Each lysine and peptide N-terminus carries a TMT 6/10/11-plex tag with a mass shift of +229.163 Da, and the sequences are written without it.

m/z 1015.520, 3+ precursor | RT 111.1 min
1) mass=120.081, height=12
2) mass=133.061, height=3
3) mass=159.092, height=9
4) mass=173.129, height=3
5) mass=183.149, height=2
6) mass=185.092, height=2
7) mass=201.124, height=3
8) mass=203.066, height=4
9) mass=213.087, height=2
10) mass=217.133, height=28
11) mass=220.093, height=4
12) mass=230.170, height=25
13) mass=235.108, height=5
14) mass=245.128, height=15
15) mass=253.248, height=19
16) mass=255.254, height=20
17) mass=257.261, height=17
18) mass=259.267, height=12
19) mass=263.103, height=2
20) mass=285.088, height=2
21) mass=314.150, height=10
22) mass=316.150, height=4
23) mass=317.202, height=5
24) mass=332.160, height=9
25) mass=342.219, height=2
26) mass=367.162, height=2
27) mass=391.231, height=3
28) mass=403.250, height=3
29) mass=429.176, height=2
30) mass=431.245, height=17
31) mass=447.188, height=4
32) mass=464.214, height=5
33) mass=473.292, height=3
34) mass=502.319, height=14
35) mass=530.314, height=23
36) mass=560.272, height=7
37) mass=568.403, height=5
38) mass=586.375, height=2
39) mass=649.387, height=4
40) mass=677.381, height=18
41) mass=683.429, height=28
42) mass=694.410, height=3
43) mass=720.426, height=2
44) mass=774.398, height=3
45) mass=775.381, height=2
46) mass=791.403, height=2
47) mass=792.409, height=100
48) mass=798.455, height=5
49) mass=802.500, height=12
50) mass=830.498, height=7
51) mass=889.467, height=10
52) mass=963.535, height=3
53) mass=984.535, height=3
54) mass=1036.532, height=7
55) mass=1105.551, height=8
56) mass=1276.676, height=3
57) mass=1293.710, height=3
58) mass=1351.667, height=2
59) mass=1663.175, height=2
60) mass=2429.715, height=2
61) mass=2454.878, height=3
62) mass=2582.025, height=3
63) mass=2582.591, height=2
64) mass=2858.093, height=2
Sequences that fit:
1. SNVFDPFSLDVWDPLKDFPFSN	99%
Modified residues: only the fixed ones
Chemical formula: C139[13C]8H208N28[15N]2O40
Bonds covered: 13 of 21
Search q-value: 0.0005
Cleavage: one end was not made by the enzyme
Order taken from the database: S8-D10, V11-D13, P14-F18
Identified fragments: immonium F at 120.081 | y1 at 133.061 | immonium W at 159.092 | internal SL-CO at 173.129 | internal DP-CO at 185.092 | internal SL at 201.124 | y2-NH3 at 203.066 | internal DP at 213.087 | internal PF-CO at 217.133 | y2 at 220.093 | cleaved tag at 230.170 | internal FS at 235.108 | internal PF at 245.128 | internal FD at 263.103 | internal PFS-H2O at 314.150 | internal SLD at 316.150 | b1 at 317.202 | internal PFS at 332.160 | y3 at 367.162 | a2 at 403.250 | b2 at 431.245 | y4-NH3 at 447.188 | y4 at 464.214 | internal KD at 473.292 | a3 at 502.319 | b3 at 530.314 | internal PFSLD at 560.272 | internal PLK at 568.403 | internal LKD at 586.375 | a4 at 649.387 | b4 at 677.381 | internal DPLK at 683.429 | b5-H2O at 774.398 | b5-NH3 at 775.381 | b5 at 792.409 | internal PLKDF at 830.498 | b6 at 889.467 | b7 at 1036.532 | b8-H2O at 1105.551 | y9-NH3 at 1276.676 | y9 at 1293.710 | b10 at 1351.667

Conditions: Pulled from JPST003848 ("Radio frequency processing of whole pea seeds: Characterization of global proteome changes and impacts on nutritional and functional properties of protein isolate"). Organism of origin: Lathyrus oleraceus subsp. oleraceus. The digesting enzyme was trypsin. Which instrument? Q Exactive.